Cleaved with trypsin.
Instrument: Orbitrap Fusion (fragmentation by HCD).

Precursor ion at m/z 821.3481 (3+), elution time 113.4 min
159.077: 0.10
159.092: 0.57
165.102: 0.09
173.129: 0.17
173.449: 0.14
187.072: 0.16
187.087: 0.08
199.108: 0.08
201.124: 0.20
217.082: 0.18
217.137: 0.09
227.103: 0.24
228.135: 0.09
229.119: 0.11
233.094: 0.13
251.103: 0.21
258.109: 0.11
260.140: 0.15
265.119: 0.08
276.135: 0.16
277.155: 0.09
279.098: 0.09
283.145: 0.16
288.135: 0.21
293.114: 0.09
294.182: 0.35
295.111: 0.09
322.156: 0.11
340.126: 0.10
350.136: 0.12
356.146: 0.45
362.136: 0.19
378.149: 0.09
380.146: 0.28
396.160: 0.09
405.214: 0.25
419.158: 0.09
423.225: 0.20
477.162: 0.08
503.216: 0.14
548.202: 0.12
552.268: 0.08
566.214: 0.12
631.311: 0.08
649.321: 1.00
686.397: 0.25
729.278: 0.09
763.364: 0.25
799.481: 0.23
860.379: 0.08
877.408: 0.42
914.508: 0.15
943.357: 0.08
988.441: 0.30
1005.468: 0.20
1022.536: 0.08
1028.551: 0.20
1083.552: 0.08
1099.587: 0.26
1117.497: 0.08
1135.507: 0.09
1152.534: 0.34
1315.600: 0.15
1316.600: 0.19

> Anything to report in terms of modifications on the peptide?
None to report.

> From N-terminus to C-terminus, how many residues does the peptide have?
Peptide length = 19 residues.

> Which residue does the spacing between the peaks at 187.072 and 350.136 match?
Gap 163.064: tyrosine (Y), residue mass 163.063.

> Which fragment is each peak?
y5 = 649.321 | immonium W = 159.092 | internal-PEE = 356.146 | y7 = 877.408 | y2 = 294.182 | y9 = 1152.534 | y8-NH3 = 988.441 | internal-YSE = 380.146 | y6 = 763.364 | y3-H2O = 405.214 | internal-PE = 227.103 | internal-TW = 288.135 | internal-YS = 251.103 | y3 = 423.225 | y8 = 1005.468 | internal-YSE-H2O = 362.136 | y10 iso1 = 1316.600 | internal-SE = 217.082 | b2 = 187.072 | internal-FQ = 276.135 | y10 = 1315.600 | internal-TW-CO = 260.140 | internal-PEEF = 503.216 | internal-MT = 233.094 | b5 = 566.214 | b5-H2O = 548.202 | b3 = 350.136 | a2 = 159.077 | y2-NH3 = 277.155 | y9-NH3 = 1135.507 | internal-EY = 293.114 | internal-YM = 295.111 | internal-YMT-H2O = 378.149 | b4-H2O = 419.158 | b6 = 729.278 | internal-DY = 279.098 | internal-YMT = 396.160 | y4 = 552.268 | b8-H2O = 943.357 | internal-EY-CO = 265.119 | y5-H2O = 631.311 | y7-NH3 = 860.379 | internal-PE-CO = 199.108

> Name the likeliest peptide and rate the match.
ADYSEYMTWYFQNNPEEFK
Est. probability: 99%
Alternative assignments: none in contention

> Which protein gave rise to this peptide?
Cytidylyltransferase (spsF, D5RFG0), residues 490 to 508.

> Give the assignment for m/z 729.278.
m/z 729.278 is labelled b6, which refers to the first 6 residues (ADYSEY), charge 1+.

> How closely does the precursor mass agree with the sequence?
Since the calculated m/z is 821.3476, the error works out to +0.6 ppm.